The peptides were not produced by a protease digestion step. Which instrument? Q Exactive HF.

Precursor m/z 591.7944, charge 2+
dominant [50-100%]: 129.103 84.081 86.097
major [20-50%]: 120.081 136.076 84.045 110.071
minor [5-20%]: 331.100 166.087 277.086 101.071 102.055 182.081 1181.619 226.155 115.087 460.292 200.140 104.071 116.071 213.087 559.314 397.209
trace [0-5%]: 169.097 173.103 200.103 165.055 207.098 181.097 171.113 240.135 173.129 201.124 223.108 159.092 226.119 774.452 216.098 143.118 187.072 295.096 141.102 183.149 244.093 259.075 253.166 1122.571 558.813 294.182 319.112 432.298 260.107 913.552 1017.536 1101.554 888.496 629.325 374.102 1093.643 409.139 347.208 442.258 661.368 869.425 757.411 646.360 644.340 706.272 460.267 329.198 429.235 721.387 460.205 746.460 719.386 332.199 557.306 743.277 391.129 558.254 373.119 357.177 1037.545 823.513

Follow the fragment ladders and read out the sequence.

Precursor (2+) at m/z 591.7944: neutral mass 1181.574 Da.

From the N-terminus, the b series, with one proton (1.007) as its origin:
b2 200.140: +199.133 = a gap that could be A + K
b3 347.208: +147.068 = F
b4 460.292: +113.084 = L/I
b6 661.368: +201.076 = a gap that could be N + S
b7 774.452: +113.084 = L/I
b8 888.496: +114.044 = N
b9 1017.536: +129.040 = E
Beyond the last b ion, up to the whole peptide (MH+, less water): 147.03 = M(+15.99)

Putting the steps together: [199.133]FL[201.076]LNEM[Oxidation]. This is not a full sequence. Read L as L or I.

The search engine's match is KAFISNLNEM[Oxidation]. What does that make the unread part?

KA accounts for the 199.133 gap (calc. 199.132).
SN accounts for the 201.076 gap (calc. 201.075).
Its calculated mass is 1181.575 Da, and the precursor gives 1181.574.

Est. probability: 99%
Ion assignments: 84.045: imm E-H2O | 84.081: imm K-NH3 | 86.097: imm L/I | 102.055: imm E | 120.081: imm F | 200.140: b2 | 277.086: y2-H2O | 295.096: y2 | 329.198: b3-H2O | 332.199: internal AFI | 347.208: b3 | 357.177: internal LNE | 391.129: y3-H2O | 409.139: y3 | 432.298: a4 | 460.292: b4 | 644.340: b6-NH3 | 661.368: b6 | 706.272: y6-NH3 | 746.460: a7 | 774.452: b7 | 888.496: b8 | 1017.536: b9